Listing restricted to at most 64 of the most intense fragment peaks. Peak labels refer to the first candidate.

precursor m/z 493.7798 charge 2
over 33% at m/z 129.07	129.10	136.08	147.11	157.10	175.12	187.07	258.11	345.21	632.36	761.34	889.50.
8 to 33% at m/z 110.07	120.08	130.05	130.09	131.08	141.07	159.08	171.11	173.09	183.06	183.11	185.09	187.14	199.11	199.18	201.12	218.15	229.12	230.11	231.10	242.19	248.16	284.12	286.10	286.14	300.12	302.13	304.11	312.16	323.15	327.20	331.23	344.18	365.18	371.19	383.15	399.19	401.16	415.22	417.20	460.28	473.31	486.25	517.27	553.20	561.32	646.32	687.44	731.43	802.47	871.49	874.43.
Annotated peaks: 147.11 [y1], 248.16 [y2], 345.21 [y3], 473.31 [y4], 687.44 [y6], 802.47 [y7], 889.50 [y8], 185.09 [b2], 300.12 [b3], 401.16 [b4], 129.10 [y1-H2O], 130.09 [y1-NH3], 327.20 [y3-H2O], 871.49 [y8-H2O], 383.15 [b4-H2O], 157.10 [a2], 286.10 [int. SDT-H2O], 304.11 [int. SDT], 417.20 [int. SDTI]
Proposed peptide: PSDTIKPTK - 0.99
PTMs: none
Elemental formula: C43H75N11O15
Mass error: +0.6 ppm
Matched intensity: 38%
Backbone bonds with an ion: 8 of 8
Cleavage: one end was not made by the enzyme

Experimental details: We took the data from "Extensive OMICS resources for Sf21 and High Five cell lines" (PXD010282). The study covers Spodoptera frugiperda and Trichoplusia ni. Conditions of this sample: strain: Sf21; material: cells; extract: tryptic peptides, high pH reversed-phase prefractionated; method: MaxQuant Andromeda peak list, HCD FTMS. The protein sample was treated with trypsin for digestion. Fragment peaks have been charge-reduced to 1+ wherever their charge could be determined.